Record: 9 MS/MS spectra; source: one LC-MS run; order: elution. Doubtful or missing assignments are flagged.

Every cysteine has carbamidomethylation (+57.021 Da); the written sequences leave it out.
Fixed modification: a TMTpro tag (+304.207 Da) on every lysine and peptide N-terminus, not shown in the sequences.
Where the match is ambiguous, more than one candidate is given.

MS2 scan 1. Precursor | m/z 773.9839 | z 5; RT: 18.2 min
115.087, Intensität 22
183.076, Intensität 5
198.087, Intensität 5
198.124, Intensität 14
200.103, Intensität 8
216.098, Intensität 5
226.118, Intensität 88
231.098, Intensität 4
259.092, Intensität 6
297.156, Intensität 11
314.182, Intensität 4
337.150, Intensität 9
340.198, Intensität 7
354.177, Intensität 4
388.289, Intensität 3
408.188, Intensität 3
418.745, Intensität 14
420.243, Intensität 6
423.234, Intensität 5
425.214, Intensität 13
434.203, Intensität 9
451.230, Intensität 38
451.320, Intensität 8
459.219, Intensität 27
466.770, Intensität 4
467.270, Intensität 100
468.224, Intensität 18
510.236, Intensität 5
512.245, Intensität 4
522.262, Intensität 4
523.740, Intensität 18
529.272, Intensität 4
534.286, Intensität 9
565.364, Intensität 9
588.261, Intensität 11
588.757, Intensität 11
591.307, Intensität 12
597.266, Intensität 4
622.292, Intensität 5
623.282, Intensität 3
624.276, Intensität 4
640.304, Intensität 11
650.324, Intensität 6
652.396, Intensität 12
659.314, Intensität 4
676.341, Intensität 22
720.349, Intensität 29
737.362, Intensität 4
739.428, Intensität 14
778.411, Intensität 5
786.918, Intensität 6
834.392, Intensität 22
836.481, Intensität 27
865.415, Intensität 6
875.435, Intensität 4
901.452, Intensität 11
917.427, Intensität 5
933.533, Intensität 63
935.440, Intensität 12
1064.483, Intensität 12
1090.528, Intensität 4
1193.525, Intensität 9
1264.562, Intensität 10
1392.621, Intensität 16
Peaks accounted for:
  451.320 y1
  565.364 y2
  652.396 y3
  739.428 y4
  836.481 y5
  418.745 y5(2+)
  933.533 y6
  467.270 y6(2+)
  786.918 y12(2+)
  420.243 b1
  534.286 b3
  591.307 b4
  720.349 b5
  834.392 b6
  935.440 b7
  1064.483 b8
  1193.525 b9
  1264.562 b10
  1392.621 b11
  778.411 y12-17(2+)
  917.427 b7-18
  198.087 int(NT-18)
  198.124 int(QP-28)
  200.103 int(AQ)
  216.098 int(NT)
  226.118 int(QP)
  231.098 int(TE)
  259.092 int(EE)
  297.156 int(AQP)
  354.177 int(QPQ)
  425.214 int(AQPQ)
  451.230 int(QPQP)
  512.245 int(PQAQS)
  640.304 int(PQAQSQ)
  650.324 int(PQPQAQ)
  676.341 int(PQPQPQ)
Shortlist: {"DGGGENTEEAQPQPQPQPQPQAQSQPPSSNK picked at isotope +1": "85%"}
Modifications: only the fixed ones
Cleavages seen: 17 of 30
Protein match: Serine/threonine-protein phosphatase 2A 56 kDa regulatory subunit delta isoform (PPP2R5D, Q14738)
Measured neutral mass: 3864.883 Da (M+1 peak)
Order not shown by the fragments: P12-Q19, P20-Q25

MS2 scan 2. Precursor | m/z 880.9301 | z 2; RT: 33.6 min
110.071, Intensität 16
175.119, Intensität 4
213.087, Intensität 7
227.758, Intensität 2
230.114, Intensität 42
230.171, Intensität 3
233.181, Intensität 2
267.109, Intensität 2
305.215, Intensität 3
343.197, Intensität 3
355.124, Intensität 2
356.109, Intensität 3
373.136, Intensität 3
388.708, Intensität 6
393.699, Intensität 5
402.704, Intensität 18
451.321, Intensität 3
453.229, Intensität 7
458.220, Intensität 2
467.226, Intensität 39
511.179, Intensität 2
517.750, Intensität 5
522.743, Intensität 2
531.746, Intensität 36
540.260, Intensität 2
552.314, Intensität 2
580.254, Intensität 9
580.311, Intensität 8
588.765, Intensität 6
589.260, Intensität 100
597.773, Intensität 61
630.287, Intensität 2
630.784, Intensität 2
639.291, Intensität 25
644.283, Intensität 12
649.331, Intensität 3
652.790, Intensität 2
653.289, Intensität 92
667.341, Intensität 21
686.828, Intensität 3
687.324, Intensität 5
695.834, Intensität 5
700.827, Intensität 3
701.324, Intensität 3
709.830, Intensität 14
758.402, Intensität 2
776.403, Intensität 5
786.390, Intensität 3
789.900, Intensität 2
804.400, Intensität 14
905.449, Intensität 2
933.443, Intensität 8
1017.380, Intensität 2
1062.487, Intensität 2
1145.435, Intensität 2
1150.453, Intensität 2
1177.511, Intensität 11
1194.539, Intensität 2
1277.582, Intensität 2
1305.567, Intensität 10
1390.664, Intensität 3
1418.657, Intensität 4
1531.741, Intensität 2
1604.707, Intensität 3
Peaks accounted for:
  230.114 y2
  343.197 y3
  580.311 b3
  667.341 b4
  804.400 b5
  933.443 b6
  467.226 b6(2+)
  1062.487 b7
  531.746 b7(2+)
  1177.511 b8
  589.260 b8(2+)
  1305.567 b9
  653.289 b9(2+)
  1418.657 b10
  709.830 b10(2+)
  1531.741 b11
  213.087 y2-17
  649.331 b4-18
  786.390 b5-18
  458.220 b6-18(2+)
  522.743 b7-18(2+)
  580.254 b8-18(2+)
  644.283 b9-18(2+)
  700.827 b10-18(2+)
  701.324 b10-17(2+)
  552.314 a3
  776.403 a5
  905.449 a6
  1277.582 a9
  1390.664 a10
  267.109 int(HE)
  355.124 int(EDQ-18)
  373.136 int(EDQ)
  511.179 int(HEED)
  110.071 immonium H
  305.215 intact tag
Shortlist: {"SGMSHEEDQLIPN": "99%"}
Modifications: only the fixed ones
Cleavages seen: 9 of 12
Protein match: Pre-mRNA-processing-splicing factor 8 (PRPF8, Q6P2Q9)
Measured neutral mass: 1759.846 Da
Peptide ends: one end was not made by the enzyme
Order not shown by the fragments: S1-M3, P12-N13

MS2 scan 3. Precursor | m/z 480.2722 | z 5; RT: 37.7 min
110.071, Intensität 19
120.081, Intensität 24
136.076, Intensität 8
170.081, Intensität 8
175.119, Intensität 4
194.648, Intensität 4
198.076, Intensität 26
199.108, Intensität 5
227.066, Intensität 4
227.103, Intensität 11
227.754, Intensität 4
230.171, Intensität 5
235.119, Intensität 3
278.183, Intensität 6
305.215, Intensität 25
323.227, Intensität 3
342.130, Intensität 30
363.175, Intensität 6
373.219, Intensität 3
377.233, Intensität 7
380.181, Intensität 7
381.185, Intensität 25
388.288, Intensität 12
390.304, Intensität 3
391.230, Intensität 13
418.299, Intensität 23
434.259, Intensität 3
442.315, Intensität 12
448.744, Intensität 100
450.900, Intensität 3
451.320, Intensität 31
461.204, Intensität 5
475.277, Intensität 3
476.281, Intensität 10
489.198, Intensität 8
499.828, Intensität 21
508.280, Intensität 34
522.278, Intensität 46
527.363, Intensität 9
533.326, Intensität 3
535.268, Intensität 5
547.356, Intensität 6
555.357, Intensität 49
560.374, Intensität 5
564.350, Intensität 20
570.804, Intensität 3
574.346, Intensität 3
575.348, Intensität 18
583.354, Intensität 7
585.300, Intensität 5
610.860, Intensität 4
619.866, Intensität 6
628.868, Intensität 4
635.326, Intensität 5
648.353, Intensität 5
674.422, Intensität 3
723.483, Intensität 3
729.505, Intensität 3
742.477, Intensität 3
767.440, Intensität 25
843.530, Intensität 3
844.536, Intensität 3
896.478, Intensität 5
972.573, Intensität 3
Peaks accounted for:
  451.320 y1
  442.315 y2(2+)
  499.828 y3(2+)
  564.350 y4(2+)
  628.868 y5(2+)
  418.299 b1
  555.357 b2
  278.183 b2(2+)
  391.230 b4(2+)
  896.478 b5
  448.744 b5(2+)
  522.278 b6(2+)
  570.804 b7(2+)
  635.326 b8(2+)
  619.866 y5-18(2+)
  390.304 a1
  527.363 a2
  199.108 int(PE-28)
  227.103 int(PE)
  235.119 int(HP)
  342.130 int(PED)
  489.198 int(PEDF)
  110.071 immonium H
  120.081 immonium F
  305.215 intact tag
Shortlist: {"LHPEDFPEEDKK picked at isotope +1": "99%"}
Modifications: only the fixed ones
Cleavages seen: 10 of 11
Protein match: NADH dehydrogenase [ubiquinone] 1 subunit C2 (NDUFC2, O95298)
Measured neutral mass: 2396.325 Da (M+1 peak)
Order not shown by the fragments: P3-E4

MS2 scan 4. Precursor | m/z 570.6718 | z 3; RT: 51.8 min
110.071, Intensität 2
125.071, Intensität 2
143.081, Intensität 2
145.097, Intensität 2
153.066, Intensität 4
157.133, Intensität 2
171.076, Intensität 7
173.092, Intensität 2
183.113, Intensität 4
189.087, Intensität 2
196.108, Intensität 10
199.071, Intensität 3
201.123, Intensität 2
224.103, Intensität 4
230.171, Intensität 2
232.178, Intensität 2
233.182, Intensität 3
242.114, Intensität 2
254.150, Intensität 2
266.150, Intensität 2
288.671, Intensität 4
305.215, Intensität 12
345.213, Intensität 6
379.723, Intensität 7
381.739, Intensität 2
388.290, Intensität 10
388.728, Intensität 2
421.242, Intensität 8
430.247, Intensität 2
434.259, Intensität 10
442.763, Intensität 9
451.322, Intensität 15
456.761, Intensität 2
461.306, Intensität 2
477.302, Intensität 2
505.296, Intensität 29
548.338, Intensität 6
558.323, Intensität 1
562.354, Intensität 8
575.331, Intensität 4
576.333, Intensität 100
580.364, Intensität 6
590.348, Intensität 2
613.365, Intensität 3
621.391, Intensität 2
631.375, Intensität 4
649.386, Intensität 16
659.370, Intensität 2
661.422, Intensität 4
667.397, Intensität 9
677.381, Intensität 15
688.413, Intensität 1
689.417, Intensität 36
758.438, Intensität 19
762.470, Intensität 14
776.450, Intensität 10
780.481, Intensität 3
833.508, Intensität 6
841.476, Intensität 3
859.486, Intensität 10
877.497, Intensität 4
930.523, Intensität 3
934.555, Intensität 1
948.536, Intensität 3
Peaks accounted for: none
Shortlist: no peptide assigned
Measured neutral mass: 1708.994 Da

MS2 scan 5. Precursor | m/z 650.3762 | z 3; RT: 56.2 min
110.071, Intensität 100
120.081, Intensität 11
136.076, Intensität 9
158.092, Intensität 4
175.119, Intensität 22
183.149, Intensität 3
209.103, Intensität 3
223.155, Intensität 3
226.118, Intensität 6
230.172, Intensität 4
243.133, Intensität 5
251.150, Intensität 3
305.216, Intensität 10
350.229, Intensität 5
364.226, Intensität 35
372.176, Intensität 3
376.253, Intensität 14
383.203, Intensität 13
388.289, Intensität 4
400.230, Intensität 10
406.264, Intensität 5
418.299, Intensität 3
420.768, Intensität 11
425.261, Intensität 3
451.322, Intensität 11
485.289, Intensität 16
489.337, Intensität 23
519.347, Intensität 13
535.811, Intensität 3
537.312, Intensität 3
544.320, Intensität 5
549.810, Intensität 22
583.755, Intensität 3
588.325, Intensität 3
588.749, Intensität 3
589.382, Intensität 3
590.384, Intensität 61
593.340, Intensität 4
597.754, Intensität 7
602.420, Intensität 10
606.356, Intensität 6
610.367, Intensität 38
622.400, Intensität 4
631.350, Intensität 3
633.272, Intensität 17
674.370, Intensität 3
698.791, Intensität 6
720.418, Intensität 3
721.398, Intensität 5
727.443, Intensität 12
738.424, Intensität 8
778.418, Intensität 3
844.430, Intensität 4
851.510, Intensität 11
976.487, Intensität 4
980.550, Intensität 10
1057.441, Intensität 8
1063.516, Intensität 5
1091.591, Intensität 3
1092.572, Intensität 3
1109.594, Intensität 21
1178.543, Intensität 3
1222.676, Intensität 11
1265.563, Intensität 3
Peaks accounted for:
  175.119 y1
  400.230 y3
  610.367 y5
  738.424 y6
  851.510 y7
  980.550 y8
  1109.594 y9
  1222.676 y10
  406.264 b1
  519.347 b2
  590.384 b3
  727.443 b4
  364.226 b4(2+)
  420.768 b5(2+)
  485.289 b6(2+)
  549.810 b7(2+)
  606.356 b8(2+)
  158.092 y1-17
  383.203 y3-17
  593.340 y5-17
  721.398 y6-17
  1091.591 y9-18
  1092.572 y9-17
  209.103 int(AH)
  223.155 int(HL-28)
  226.118 int(QP)
  243.133 int(LE)
  251.150 int(HL)
  372.176 int(LEE)
  110.071 immonium H
  305.216 intact tag
Shortlist: {"TLAHLEELQPLPQR": "99%"}
Modifications: only the fixed ones
Cleavages seen: 11 of 13
Protein match: Integrator complex assembly factor BRAT1 (BRAT1, Q6PJG6)
Measured neutral mass: 1948.107 Da
Order not shown by the fragments: P10-L11, P12-Q13

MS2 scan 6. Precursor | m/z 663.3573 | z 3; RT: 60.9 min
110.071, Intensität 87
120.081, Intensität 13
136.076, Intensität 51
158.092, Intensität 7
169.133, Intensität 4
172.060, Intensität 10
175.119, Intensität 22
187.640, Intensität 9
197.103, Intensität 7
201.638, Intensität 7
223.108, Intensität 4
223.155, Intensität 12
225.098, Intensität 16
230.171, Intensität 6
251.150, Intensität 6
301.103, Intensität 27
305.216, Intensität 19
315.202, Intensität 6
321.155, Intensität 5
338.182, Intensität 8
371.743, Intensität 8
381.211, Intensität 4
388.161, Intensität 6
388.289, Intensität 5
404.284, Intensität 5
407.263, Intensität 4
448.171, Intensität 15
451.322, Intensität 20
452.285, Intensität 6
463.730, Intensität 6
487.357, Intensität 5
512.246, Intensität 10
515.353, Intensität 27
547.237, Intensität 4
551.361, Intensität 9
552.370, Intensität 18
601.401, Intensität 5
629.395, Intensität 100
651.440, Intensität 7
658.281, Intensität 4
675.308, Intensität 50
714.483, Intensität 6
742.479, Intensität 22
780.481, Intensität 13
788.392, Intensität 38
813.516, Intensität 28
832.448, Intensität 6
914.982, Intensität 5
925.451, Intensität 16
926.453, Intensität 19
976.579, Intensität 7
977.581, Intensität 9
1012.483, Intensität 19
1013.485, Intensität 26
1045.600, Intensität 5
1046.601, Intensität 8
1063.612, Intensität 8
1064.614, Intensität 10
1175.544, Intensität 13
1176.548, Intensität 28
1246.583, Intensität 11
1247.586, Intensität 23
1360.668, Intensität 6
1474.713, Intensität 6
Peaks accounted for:
  175.119 y1
  338.182 y2
  512.246 y4
  675.308 y5
  788.392 y6
  925.451 y7
  1012.483 y8
  1175.544 y9
  1246.583 y10
  515.353 b2
  629.395 b3
  742.479 b4
  813.516 b5
  976.579 b6
  1063.612 b7
  158.092 y1-17
  321.155 y2-17
  658.281 y5-17
  1045.600 b7-18
  487.357 a2
  601.401 a3
  714.483 a4
  197.103 int(SH-28)
  223.155 int(HI-28)
  225.098 int(SH)
  251.150 int(HI)
  388.161 int(YSH)
  110.071 immonium H
  136.076 immonium Y
  305.216 intact tag
  977.581 b6 13C
  1064.614 b7 13C
Shortlist: {"PLNIAYSHIYSSYR": "99%"}
Modifications: only the fixed ones
Cleavages seen: 11 of 13
Protein match: Cytoplasmic FMR1-interacting protein 2 (CYFIP2, Q96F07)
Measured neutral mass: 1987.050 Da
Order not shown by the fragments: P1-L2

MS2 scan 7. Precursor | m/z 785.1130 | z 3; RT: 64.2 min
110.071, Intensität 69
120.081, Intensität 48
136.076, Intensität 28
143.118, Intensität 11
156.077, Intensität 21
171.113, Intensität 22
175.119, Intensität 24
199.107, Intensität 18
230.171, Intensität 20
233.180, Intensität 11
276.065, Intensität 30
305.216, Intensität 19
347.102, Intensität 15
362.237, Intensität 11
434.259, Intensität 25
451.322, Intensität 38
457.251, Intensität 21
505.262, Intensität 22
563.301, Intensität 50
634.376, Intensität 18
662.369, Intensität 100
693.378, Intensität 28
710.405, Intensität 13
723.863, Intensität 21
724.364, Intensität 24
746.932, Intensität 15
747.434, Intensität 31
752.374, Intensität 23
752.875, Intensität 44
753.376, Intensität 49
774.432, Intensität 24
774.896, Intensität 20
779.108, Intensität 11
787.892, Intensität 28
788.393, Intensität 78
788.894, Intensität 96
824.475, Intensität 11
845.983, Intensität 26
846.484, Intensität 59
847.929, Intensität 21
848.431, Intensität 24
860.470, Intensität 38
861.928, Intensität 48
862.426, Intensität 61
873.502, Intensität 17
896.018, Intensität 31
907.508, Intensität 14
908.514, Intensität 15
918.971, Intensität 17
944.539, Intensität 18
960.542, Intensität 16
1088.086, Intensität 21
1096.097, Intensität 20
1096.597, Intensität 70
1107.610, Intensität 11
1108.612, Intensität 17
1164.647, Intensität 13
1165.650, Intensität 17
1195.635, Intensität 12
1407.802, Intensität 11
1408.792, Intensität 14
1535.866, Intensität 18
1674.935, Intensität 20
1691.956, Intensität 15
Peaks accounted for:
  175.119 y1
  457.251 y4
  710.405 y6
  746.932 y14(2+)
  845.983 y16(2+)
  434.259 b1
  563.301 b2
  662.369 b3
  860.470 b5
  693.378 y6-17
  907.508 y8-17
  1164.647 y11-17
  634.376 a3
  779.108 p-17(3+)
  305.216 intact tag
  747.434 y14(2+) 13C
  846.484 y16(2+) 13C
  908.514 y8-17 13C
  1165.650 y11-17 13C
Shortlist: {"EEVPTPTLGSITIPRPQGR picked at isotope +1": "90%"}
Modifications: only the fixed ones
Cleavages seen: 7 of 18
Protein match: DENN domain-containing protein 1A (DENND1A, Q8TEH3)
Measured neutral mass: 2352.317 Da (M+1 peak)
Order not shown by the fragments: P4-T5, P6-I13, P14-R15, P16-G18

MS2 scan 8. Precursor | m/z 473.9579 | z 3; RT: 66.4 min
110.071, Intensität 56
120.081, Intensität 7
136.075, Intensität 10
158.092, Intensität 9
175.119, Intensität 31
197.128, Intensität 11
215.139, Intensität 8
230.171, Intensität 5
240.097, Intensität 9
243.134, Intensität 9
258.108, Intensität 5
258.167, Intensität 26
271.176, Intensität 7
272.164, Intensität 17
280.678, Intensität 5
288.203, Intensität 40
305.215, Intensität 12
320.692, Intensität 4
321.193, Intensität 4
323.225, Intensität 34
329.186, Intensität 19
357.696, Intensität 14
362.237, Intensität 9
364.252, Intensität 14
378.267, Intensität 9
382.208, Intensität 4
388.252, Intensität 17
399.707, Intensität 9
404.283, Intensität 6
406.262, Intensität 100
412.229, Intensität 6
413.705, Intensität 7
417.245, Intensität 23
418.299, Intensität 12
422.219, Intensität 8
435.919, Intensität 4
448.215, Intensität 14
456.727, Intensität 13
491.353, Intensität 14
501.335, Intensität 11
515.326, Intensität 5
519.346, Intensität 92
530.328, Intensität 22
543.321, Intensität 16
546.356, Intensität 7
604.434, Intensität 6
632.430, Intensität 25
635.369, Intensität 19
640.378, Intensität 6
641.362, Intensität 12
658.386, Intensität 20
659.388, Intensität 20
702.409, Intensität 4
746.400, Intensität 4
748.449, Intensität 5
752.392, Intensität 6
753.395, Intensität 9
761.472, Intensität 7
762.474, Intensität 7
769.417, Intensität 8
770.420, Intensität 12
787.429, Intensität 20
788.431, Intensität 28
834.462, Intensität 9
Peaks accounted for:
  175.119 y1
  288.203 y2
  417.245 y3
  530.328 y4
  658.386 y5
  787.429 y6
  406.262 b1
  519.346 b2
  632.430 b3
  761.472 b4
  158.092 y1-17
  271.176 y2-17
  640.378 y5-18
  641.362 y5-17
  320.692 y5-18(2+)
  769.417 y6-18
  501.335 b2-18
  378.267 a1
  491.353 a2
  604.434 a3
  215.139 int(IE-28)
  240.097 int(EQ-18)
  243.134 int(IE)
  258.108 int(EQ)
  305.215 intact tag
  321.193 y5-18(2+) 13C
  659.388 y5 13C
  762.474 b4 13C
  770.420 y6-18 13C
  788.431 y6 13C
Shortlist: {"TLIEQIELR picked at isotope +1": "99%"}
Modifications: only the fixed ones
Cleavages seen: 8 of 8
Protein match: Conserved oligomeric Golgi complex subunit 3 (COG3, Q96JB2)
Measured neutral mass: 1418.852 Da (M+1 peak)
Order not shown by the fragments: none

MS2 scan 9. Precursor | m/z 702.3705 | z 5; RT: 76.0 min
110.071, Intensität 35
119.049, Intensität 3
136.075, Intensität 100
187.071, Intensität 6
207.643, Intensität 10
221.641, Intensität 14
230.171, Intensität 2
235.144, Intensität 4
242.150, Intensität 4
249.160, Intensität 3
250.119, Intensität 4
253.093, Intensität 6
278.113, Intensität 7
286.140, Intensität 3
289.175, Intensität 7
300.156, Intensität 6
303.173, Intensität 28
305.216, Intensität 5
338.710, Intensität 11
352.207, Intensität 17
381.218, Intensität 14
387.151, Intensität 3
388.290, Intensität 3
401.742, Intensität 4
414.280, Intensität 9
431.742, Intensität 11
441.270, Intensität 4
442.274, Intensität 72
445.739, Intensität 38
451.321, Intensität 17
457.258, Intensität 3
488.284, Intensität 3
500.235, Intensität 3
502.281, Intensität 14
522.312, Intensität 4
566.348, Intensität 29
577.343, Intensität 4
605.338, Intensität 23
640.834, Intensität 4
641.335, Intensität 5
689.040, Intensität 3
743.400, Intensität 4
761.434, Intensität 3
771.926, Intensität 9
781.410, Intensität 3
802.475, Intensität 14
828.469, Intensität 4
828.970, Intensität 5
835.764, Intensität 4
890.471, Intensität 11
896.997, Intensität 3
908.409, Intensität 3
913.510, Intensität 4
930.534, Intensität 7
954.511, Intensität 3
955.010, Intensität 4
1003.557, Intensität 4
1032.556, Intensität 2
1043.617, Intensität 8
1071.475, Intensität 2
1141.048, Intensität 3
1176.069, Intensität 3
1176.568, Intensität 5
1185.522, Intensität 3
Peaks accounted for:
  451.321 y1
  566.348 y2
  352.207 y3(2+)
  802.475 y4
  401.742 y4(2+)
  930.534 y5
  1043.617 y6
  522.312 y6(2+)
  771.926 y11(2+)
  828.469 y12(2+)
  896.997 y13(2+)
  954.511 y14(2+)
  1032.556 y16(2+)
  442.274 b1
  221.641 b1(2+)
  605.338 b2
  303.173 b2(2+)
  761.434 b4
  381.218 b4(2+)
  890.471 b5
  445.739 b5(2+)
  1003.557 b6
  502.281 b6(2+)
  640.834 b8(2+)
  1176.069 b18(2+)
  913.510 y5-17
  457.258 y5-17(2+)
  414.280 a1
  577.343 a2
  187.071 int(GE)
  242.150 int(LQ)
  250.119 int(YN-28)
  253.093 int(DH)
  278.113 int(YN)
  286.140 int(VGE)
  300.156 int(GEL)
  387.151 int(GEEA)
  110.071 immonium H
  136.075 immonium Y
  305.216 intact tag
  641.335 b8(2+) 13C
  828.970 y12(2+) 13C
  955.010 y14(2+) 13C
  1176.568 b18(2+) 13C
Shortlist: {"HYVGELYNYGVDHLGEEAILQVHDK picked at isotope +1": "95%"}
Modifications: only the fixed ones
Cleavages seen: 18 of 24
Protein match: Rab3 GTPase-activating protein non-catalytic subunit (RAB3GAP2, Q9H2M9)
Measured neutral mass: 3506.816 Da (M+1 peak)
Order not shown by the fragments: V3-G4, Y7-N8, G10-V11, G15-A18

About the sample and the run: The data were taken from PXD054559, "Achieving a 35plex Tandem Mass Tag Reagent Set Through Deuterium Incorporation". The sample under study is from Homo sapiens. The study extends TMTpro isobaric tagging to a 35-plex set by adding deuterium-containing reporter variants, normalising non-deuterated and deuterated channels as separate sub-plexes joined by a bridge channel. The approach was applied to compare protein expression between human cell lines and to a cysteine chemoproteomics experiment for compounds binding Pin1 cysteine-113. Experimental condition: material: cells. Proteins were digested with trypsin. Which fragmentation method? HCD.